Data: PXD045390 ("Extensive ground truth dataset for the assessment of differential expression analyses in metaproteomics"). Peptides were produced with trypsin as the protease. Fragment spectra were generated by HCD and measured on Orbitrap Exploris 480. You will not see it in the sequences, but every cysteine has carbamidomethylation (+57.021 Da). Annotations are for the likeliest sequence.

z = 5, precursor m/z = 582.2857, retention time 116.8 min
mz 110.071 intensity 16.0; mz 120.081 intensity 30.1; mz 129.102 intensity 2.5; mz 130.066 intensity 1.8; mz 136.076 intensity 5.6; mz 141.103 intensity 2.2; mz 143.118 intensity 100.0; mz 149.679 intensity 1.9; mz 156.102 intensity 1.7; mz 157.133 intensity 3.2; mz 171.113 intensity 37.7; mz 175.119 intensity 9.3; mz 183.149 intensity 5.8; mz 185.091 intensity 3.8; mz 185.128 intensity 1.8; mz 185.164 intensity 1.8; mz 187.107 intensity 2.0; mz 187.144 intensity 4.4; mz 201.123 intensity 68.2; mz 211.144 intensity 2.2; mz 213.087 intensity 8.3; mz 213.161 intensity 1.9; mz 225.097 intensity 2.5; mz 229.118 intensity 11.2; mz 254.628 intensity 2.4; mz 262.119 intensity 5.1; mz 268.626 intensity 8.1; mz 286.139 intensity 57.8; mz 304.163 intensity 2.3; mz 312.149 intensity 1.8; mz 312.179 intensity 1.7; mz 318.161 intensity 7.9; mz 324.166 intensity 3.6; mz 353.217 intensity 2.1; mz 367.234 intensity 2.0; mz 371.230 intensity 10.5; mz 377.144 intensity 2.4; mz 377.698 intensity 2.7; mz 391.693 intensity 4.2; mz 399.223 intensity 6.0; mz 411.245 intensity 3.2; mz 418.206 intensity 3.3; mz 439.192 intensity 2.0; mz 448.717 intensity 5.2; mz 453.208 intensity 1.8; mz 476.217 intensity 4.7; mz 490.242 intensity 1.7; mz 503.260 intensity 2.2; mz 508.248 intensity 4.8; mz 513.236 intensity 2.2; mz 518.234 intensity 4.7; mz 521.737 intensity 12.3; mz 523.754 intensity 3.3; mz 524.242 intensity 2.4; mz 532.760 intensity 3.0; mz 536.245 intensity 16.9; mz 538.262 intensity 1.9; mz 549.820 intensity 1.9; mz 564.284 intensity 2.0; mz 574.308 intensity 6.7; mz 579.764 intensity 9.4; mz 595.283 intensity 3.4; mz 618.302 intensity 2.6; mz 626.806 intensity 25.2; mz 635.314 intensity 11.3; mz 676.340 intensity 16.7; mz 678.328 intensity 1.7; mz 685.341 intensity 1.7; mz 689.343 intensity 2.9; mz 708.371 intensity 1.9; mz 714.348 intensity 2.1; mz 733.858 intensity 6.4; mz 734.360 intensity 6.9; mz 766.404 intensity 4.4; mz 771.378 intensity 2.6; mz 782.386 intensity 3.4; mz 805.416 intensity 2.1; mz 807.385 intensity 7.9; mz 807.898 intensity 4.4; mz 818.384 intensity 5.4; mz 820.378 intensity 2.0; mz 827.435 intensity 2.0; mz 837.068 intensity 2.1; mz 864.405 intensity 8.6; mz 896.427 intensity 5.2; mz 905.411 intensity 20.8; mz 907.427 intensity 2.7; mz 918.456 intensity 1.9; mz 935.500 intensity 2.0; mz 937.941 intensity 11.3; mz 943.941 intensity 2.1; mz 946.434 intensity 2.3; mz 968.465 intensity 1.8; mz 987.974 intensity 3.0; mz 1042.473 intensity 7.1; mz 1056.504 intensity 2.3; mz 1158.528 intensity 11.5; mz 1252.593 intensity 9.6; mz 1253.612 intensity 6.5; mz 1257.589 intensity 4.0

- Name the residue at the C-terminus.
  Arginine, R.

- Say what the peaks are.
  y1+: 175.119
y2+: 312.179
y3+: 411.245
y4+: 574.308
y5+: 689.343
y6+: 818.384
y7+: 905.411
y7++: 453.208
y8+: 1042.473
y8++: 521.737
y10+: 1252.593
y10++: 626.806
y10+++: 418.206
y11++: 676.340
y12++: 733.858
y13++: 807.385
y14++: 864.405
y15++: 937.941
y21+++: 837.068
b2+: 171.113
b3+: 286.139
b4+: 399.223
y10-NH3++: 618.302
a2+: 143.118
a4+: 371.230
internal IP-CO: 183.149
internal PD-CO: 185.091
internal VS: 187.107
internal LD-CO: 201.123
internal IP: 211.144
internal PD: 213.087
internal SH: 225.097
internal LD: 229.118
internal FN: 262.119
internal VSH: 324.166
internal NFD: 377.144
internal DVSH: 439.192
internal NFDV: 476.217
internal PDVSH: 536.245
internal PDVSHV: 635.314
Imm-H: 110.071
Imm-F: 120.081
Imm-Y: 136.076
y12++ 13C: 734.360

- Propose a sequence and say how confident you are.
  1) GLDIPDVSHVFNFDVPIHSEDYVHR, 99%

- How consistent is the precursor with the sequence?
  The calculated m/z equals 582.2870; accordingly, the error equals -2.3 ppm.

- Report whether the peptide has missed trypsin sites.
  None present.

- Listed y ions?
  y1, y2, y3, y4, y5, y6, y7, y8, y10, y11, y12, y13, y14, y15 and y21.